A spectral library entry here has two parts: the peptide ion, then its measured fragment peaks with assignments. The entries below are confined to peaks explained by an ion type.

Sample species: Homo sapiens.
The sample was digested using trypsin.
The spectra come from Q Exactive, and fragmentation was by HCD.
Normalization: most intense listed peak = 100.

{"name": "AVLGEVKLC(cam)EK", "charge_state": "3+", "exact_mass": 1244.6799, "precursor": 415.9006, "peaks": [[102.055, 10, "Imm-E"], [129.102, 31, "y1-H2O"], [130.086, 8, "y1-NH3"], [143.117, 100, "a2"], [147.112, 12, "y1"], [159.076, 7, "internal GE-CO"], [171.112, 40, "b2"], [185.165, 7, "internal VL-CO"], [187.071, 12, "internal GE"], [201.123, 3, "internal EV-CO"], [213.160, 2, "internal VL"], [228.170, 5, "internal VK"], [229.118, 2, "internal EV"], [258.144, 6, "y2-H2O"], [274.121, 2, "internal LC(cam)"], [276.155, 4, "y2"], [286.138, 3, "internal GEV"], [290.080, 3, "internal C(cam)E"], [300.155, 18, "internal LGE"], [339.184, 3, "y5++"], [388.719, 14, "y6++"], [399.221, 3, "internal VLGE"], [403.164, 3, "internal LC(cam)E"], [418.173, 2, "y3-H2O"], [436.185, 21, "y3"], [444.235, 12, "y7-H2O++"], [453.241, 3, "y7++"], [472.747, 2, "y8-H2O++"], [481.751, 46, "y8++"], [529.286, 2, "y9-H2O++"], [531.256, 4, "y4-H2O"], [538.293, 35, "y9++"], [549.268, 34, "y4"], [659.352, 4, "y5-H2O"], [677.363, 36, "y5"], [758.422, 2, "y6-H2O"], [776.431, 25, "y6"], [905.472, 7, "y7"], [944.484, 3, "y8-H2O"], [962.494, 29, "y8"]]}
Match confidence: 99%

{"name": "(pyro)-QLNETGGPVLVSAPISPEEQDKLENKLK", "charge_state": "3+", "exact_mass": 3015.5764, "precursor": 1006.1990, "peaks": [[129.102, 9, "y1-H2O"], [183.149, 11, "internal PI-CO"], [197.128, 28, "a2"], [211.144, 8, "internal PI"], [225.123, 15, "b2"], [226.082, 17, "internal NE-H2O"], [244.092, 42, "internal NE"], [254.149, 8, "internal GPV"], [298.176, 18, "internal PIS"], [310.212, 20, "internal PVL"], [311.171, 14, "a3"], [327.129, 17, "internal NET-H2O"], [339.166, 71, "b3"], [345.140, 16, "internal NET"], [409.280, 11, "internal PVLV"], [451.182, 13, "b4-NH3"], [468.208, 38, "b4"], [502.334, 14, "y4"], [551.245, 29, "b5-H2O"], [552.228, 9, "b5-NH3"], [569.255, 37, "b5"], [608.266, 30, "b6-H2O"], [626.277, 13, "b6"], [631.376, 9, "y5"], [665.288, 18, "b7-H2O"], [666.275, 10, "b7-NH3"], [683.298, 42, "b7"], [735.892, 35, "y12++"], [744.459, 9, "y6"], [779.408, 42, "y13++"], [861.408, 9, "b9-H2O"], [862.397, 8, "b9-NH3"], [872.555, 18, "y7"], [875.472, 8, "y15-H2O++"], [875.969, 10, "y15-NH3++"], [879.418, 17, "b9"], [884.475, 100, "y15++"], [919.994, 29, "y16++"], [963.510, 71, "y17++"], [1013.045, 48, "y18++"], [1069.587, 37, "y19++"], [1167.648, 25, "y21++"], [1196.157, 14, "y22++"], [1224.669, 30, "y23++"], [1275.194, 11, "y24++"], [1470.777, 32, "y12"], [1557.808, 17, "y13"], [1767.947, 32, "y15"], [1926.018, 8, "y17"]]}
Match confidence: 99%

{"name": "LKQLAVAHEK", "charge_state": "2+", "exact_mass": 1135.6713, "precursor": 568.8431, "peaks": [[101.071, 2, "Imm-Q"], [110.072, 5, "Imm-H"], [129.102, 100, "y1-H2O"], [130.086, 2, "y1-NH3"], [147.113, 3, "y1"], [209.103, 2, "internal AH"], [214.155, 2, "internal QL-CO"], [224.175, 2, "b2-H2O"], [225.160, 4, "b2-NH3"], [242.149, 2, "internal QL"], [242.186, 20, "b2"], [258.145, 5, "y2-H2O"], [267.109, 5, "internal HE"], [276.155, 6, "y2"], [308.171, 2, "internal VAH"], [313.187, 2, "internal QLA"], [338.146, 2, "internal AHE"], [352.235, 3, "b3-H2O"], [353.218, 1, "b3-NH3"], [370.244, 17, "b3"], [379.208, 2, "internal AVAH"], [395.203, 2, "y3-H2O"], [412.257, 1, "internal QLAV"], [413.214, 17, "y3"], [437.215, 2, "internal VAHE"], [439.248, 7, "y8-H2O++"], [439.742, 6, "y8-NH3++"], [441.282, 2, "internal KQLA"], [483.330, 3, "b4"], [484.251, 15, "y4"], [503.786, 2, "y9-NH3++"], [512.300, 15, "y9++"], [554.363, 2, "b5"], [560.329, 2, "p-NH3++"], [583.318, 11, "y5"], [653.436, 2, "b6"], [654.355, 26, "y6"], [724.470, 2, "b7"], [767.439, 34, "y7"], [861.529, 1, "b8"], [877.486, 10, "y8-H2O"], [878.472, 30, "y8-NH3"], [895.497, 40, "y8"], [1023.593, 2, "y9"]]}
Match confidence: 99%

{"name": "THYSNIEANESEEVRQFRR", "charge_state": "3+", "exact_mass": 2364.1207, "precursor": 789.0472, "peaks": [[110.071, 10, "Imm-H"], [157.108, 3, "y1-H2O"], [175.119, 41, "y1"], [211.118, 10, "a2"], [221.103, 5, "b2-H2O"], [239.113, 100, "b2"], [273.134, 2, "internal HY-CO"], [301.129, 5, "internal HY"], [384.165, 3, "b3-H2O"], [402.176, 30, "b3"], [431.260, 4, "y6++"], [489.208, 4, "b4"], [603.250, 4, "b5"], [603.818, 5, "y9++"], [716.334, 5, "b6"], [725.365, 3, "y11++"], [752.368, 3, "y12-NH3++"], [755.362, 15, "y18+++"], [760.879, 12, "y12++"], [783.041, 7, "p-H2O+++"], [783.372, 16, "p-NH3+++"], [816.393, 3, "y13-H2O++"], [816.892, 5, "y13-NH3++"], [825.400, 18, "y13++"], [873.432, 2, "y14-NH3++"], [881.943, 9, "y14++"], [930.453, 5, "y15-NH3++"], [938.963, 12, "y15++"], [973.474, 7, "y16-H2O++"], [973.969, 18, "y16-NH3++"], [982.479, 46, "y16++"], [1055.005, 13, "y17-H2O++"], [1055.501, 36, "y17-NH3++"], [1064.010, 85, "y17++"], [1096.009, 6, "b18++"]]}
Match confidence: 99%

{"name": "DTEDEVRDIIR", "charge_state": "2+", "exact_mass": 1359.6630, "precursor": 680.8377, "peaks": [[102.055, 6, "Imm-E"], [112.087, 4, "Imm-R-NH3"], [158.092, 6, "y1-NH3"], [175.119, 58, "y1"], [189.087, 12, "a2"], [199.071, 9, "b2-H2O"], [217.082, 11, "b2"], [245.076, 3, "internal ED"], [271.176, 6, "y2-NH3"], [288.203, 4, "y2"], [328.113, 7, "b3-H2O"], [346.124, 4, "b3"], [386.245, 25, "y6++"], [401.286, 41, "y3"], [441.761, 3, "y7-H2O++"], [450.766, 49, "y7++"], [508.279, 22, "y8++"], [516.313, 11, "y4"], [572.799, 4, "y9++"], [590.192, 4, "b5"], [623.324, 100, "y10++"], [655.387, 12, "y5-NH3"], [671.832, 16, "p-H2O++"], [672.326, 28, "p-NH3++"], [754.454, 10, "y6-NH3"], [845.361, 11, "b7"], [883.495, 8, "y7-NH3"], [960.388, 45, "b8"], [998.523, 19, "y8-NH3"], [1045.477, 4, "a9"], [1073.471, 18, "b9"], [1127.566, 10, "y9-NH3"], [1158.561, 12, "a10"], [1186.556, 24, "b10"]]}
Match confidence: 99%